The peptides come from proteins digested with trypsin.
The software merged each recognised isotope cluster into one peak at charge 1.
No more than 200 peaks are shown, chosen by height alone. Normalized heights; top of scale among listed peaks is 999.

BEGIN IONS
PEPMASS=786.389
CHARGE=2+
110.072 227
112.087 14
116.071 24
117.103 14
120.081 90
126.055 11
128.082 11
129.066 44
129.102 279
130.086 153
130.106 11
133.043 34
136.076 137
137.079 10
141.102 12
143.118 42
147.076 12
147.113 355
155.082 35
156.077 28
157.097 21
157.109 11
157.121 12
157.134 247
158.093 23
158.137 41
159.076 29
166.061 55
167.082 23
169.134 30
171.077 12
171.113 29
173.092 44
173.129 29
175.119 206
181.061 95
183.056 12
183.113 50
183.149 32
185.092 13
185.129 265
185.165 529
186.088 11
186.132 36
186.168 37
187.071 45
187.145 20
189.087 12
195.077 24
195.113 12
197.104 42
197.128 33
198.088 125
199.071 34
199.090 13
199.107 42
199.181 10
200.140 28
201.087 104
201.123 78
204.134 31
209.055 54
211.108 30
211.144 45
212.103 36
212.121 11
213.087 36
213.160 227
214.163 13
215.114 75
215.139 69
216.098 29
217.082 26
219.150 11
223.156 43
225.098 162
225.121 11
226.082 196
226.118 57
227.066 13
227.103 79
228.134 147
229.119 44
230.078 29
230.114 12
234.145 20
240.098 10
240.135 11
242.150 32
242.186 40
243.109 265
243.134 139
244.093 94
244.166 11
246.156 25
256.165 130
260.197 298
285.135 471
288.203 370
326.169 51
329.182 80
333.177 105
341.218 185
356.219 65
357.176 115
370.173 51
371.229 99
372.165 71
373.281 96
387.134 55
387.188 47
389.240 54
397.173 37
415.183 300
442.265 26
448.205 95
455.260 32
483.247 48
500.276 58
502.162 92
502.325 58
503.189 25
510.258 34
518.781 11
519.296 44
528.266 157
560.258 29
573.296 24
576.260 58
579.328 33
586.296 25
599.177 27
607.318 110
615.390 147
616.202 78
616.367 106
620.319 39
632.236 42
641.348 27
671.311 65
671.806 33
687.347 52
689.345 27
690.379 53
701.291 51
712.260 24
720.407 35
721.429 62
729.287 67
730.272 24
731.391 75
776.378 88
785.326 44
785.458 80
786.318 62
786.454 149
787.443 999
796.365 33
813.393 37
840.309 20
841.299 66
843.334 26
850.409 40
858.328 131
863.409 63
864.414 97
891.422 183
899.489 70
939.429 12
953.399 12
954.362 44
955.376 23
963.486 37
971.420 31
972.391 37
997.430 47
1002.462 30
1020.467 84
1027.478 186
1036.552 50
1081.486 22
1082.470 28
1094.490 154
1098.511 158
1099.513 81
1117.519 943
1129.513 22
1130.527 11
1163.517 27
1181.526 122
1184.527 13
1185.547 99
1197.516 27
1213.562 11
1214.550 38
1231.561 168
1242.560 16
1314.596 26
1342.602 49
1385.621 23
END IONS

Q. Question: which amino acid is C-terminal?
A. Lysine [K].

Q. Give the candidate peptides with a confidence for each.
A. LVQNPEC[Carbamidomethyl]DNLEIK
Assignment confidence: very high, 99%

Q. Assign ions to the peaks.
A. [(129.102, "y1-H2O"), (130.086, "y1-NH3"), (130.106, "y1-H2O+i"), (133.043, "immonium C(cam)"), (147.113, "y1"), (185.165, "a2"), (186.168, "a2+i"), (213.160, "b2"), (214.163, "b2+i"), (242.186, "y2-H2O"), (260.197, "y2"), (341.218, "b3"), (356.219, "int LEI"), (357.176, "int NLE"), (371.229, "y3-H2O"), (387.134, "int PEC[Carbamidomethyl]"), (389.240, "y3"), (455.260, "b4"), (502.162, "int PEC[Carbamidomethyl]D"), (502.325, "y4"), (503.189, "int C[Carbamidomethyl]DNL"), (616.202, "int PEC[Carbamidomethyl]DN"), (616.367, "y5"), (671.311, "y11-H2O^2"), (671.806, "y11-H2O^2+i"), (729.287, "int PEC[Carbamidomethyl]DNL"), (731.391, "y6"), (891.422, "y7"), (1002.462, "y8-H2O"), (1020.467, "y8"), (1117.519, "y9"), (1213.562, "y10-H2O"), (1231.561, "y10"), (1342.602, "y11-NH3")]

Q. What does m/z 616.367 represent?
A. Ion y5 is the peak at m/z 616.367: the last 5 residues (NLEIK), charge 1+.

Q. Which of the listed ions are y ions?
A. y1, y2, y3, y4, y5, y6, y7, y8, y9 and y10.

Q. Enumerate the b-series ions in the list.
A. b2, b3 and b4.